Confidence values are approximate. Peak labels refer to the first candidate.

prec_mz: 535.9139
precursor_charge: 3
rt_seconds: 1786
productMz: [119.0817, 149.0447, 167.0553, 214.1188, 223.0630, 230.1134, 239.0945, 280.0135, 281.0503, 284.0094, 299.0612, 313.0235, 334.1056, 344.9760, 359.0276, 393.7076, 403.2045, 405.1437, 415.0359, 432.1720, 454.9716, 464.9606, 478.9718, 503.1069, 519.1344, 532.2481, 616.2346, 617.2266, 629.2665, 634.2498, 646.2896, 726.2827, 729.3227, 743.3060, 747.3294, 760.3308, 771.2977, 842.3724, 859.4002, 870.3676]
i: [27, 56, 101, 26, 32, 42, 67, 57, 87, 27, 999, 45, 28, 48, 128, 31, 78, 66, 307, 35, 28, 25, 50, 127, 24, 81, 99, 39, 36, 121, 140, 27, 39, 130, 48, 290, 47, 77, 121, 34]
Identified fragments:
| m/z | ion |
|---|---|
| 403.2045 | y3 +NNR |
| 532.2481 | y4 +E |
| 646.2896 | y5 +N |
| 760.3308 | y6 +N |
| 859.4002 | y7 +V |
| 230.1134 | b2 +TQ |
| 432.1720 | b4 +SD |
| 634.2498 | b6 +MA |
| 747.3294 | b7 +I |
| 629.2665 | y5-NH3 |
| 743.3060 | y6-NH3 |
| 842.3724 | y7-NH3 |
| 616.2346 | b6-H2O |
| 617.2266 | b6-NH3 |
| 729.3227 | b7-H2O |
| 334.1056 | int. SDM |
| 405.1437 | int. SDMA |
Top candidate: TQSDMAIVNNENNR, very high
Molecular formula: C62H104N22O26S; Precursor error: -0.9 ppm; Protein: Coiled-coil domain-containing protein 110 (CCDC110, Q8TBZ0); Residues: 553-566; Neutral mass: 1604.720 Da

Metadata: Organism of origin: Homo sapiens. Proteolysis: trypsin. How were the ions fragmented? By HCD.